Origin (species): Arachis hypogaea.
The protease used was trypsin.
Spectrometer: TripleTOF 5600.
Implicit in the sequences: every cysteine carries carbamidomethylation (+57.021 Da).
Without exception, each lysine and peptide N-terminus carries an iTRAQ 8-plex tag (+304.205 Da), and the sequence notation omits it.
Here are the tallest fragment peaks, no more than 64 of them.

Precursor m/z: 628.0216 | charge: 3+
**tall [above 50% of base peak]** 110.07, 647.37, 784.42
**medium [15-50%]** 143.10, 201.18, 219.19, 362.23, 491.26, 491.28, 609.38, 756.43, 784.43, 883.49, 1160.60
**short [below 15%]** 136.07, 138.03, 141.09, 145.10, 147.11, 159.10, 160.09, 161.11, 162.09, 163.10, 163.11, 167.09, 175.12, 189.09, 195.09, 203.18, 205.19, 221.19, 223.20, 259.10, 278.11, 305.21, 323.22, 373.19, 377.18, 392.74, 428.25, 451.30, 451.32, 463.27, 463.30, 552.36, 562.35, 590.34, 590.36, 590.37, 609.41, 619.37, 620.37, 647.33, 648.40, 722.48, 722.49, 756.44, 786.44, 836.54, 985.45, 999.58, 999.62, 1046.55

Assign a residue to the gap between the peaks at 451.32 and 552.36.
The match is threonine (T): gap 101.04, residue mass 101.05.

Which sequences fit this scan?
* GEVGHVYNIGTK 99%

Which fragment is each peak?
imm H: 110.07
imm Y: 136.07
int(GH): 195.09
int(YN): 278.11
tag ion: 305.21
b1: 362.23
int(VYN): 377.18
y1: 451.32
a2: 463.27
b2: 491.28
y2: 552.36
a3: 562.35
b3: 590.34
y3: 609.38
a4: 619.37
b4: 647.37
y4: 722.48
a5: 756.43
b5: 784.42
b6: 883.49
y6: 999.58
b7: 1046.55
b8: 1160.60

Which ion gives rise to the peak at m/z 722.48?
m/z 722.48 is labelled y4, which refers to the last 4 residues (IGTK), charge 1+.

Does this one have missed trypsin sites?
No.